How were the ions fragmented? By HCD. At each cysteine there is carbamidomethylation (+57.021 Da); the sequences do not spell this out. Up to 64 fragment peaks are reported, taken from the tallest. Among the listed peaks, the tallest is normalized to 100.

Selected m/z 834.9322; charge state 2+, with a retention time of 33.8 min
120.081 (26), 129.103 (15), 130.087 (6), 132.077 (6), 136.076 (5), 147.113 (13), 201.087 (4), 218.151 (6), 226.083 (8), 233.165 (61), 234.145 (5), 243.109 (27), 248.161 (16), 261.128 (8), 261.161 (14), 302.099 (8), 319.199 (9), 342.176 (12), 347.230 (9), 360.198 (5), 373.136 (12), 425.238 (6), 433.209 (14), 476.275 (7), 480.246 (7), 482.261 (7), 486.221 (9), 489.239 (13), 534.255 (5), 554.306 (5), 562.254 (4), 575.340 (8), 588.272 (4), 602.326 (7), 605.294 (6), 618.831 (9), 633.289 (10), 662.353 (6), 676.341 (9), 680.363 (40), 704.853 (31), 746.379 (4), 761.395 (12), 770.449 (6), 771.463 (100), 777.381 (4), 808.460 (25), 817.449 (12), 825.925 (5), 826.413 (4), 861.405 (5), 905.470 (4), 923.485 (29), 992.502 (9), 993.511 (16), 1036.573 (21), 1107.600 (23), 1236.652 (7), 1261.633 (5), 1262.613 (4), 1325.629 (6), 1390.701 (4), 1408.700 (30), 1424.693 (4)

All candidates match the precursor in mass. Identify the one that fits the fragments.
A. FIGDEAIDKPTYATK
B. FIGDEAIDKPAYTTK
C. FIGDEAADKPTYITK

Selected: A, FIGDEAIDKPTYATK.

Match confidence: firm, 99%
Peaks accounted for: y1 +K 147.113; y2 +T 248.161; y3 +A 319.199; y4 +Y 482.261; y6 +PT 680.363; y7 +K 808.460; y8 +D 923.485; y9 +I 1036.573; y10 +A 1107.600; y10++ 554.306; y11 +E 1236.652; y11++ 618.831; y12++ +D 676.341; y13 +G 1408.700; y13++ 704.853; y14++ +I 761.395; b2 +FI 261.161; b4 +GD 433.209; b5 +E 562.254; b6 +A 633.289; b7 +I 746.379; b8 +D 861.405; y1-H2O 129.103; y1-NH3 130.087; y6-H2O 662.353; y8-H2O 905.470; a2 233.165; a5 534.255; a6 605.294; parent-H2O++ 825.925; parent-NH3++ 826.413; int(EA) 201.087; int(GDE) 302.099; int(GDEA) 373.136; imm. F 120.081; imm. Y 136.076